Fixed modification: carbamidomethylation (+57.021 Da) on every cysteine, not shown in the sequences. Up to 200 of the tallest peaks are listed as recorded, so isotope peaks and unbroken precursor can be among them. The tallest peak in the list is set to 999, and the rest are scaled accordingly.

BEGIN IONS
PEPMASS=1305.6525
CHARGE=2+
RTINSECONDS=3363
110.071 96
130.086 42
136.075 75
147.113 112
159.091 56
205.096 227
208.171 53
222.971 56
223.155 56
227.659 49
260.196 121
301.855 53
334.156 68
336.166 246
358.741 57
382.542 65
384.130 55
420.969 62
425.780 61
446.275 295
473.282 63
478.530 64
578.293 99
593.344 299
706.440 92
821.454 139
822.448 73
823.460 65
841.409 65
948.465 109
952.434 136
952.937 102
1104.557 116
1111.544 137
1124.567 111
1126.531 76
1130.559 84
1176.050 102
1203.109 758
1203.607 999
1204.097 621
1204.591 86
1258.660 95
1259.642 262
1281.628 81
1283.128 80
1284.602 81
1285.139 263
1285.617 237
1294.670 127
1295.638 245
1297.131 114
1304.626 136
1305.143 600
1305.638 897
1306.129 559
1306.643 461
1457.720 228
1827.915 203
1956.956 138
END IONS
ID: [Acetyl]-YPTHIEGALEYGITSDDIFWLK
Confidence: probable
Mods: acetylation on the N-terminus
Monoisotopic mass: 2609.2690 Da
Bond coverage: 11 of 21
Species: Homo sapiens
Neutral mass: 2609.290 Da
Ions assigned: 147.113 y1, 260.196 y2, 446.275 y3, 593.344 y4, 821.454 y6, 1124.567 y9, 1294.670 y11, 1457.720 y12, 1827.915 y16, 1956.956 y17, 1203.109 y21^2, 1176.050 b20^2, 130.086 y1-17, 1297.131 precursor-17^2, 1305.638 precursor^2, 334.156 FW internal, 336.166 PTH internal, 578.293 PTHIE internal, 110.071 immonium H, 136.075 immonium Y, 159.091 immonium W, 1203.607 y21^2+i, 1306.129 precursor^2+i

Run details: The sample originates from Homo sapiens. Proteolysis: trypsin. Precursors were fragmented using HCD.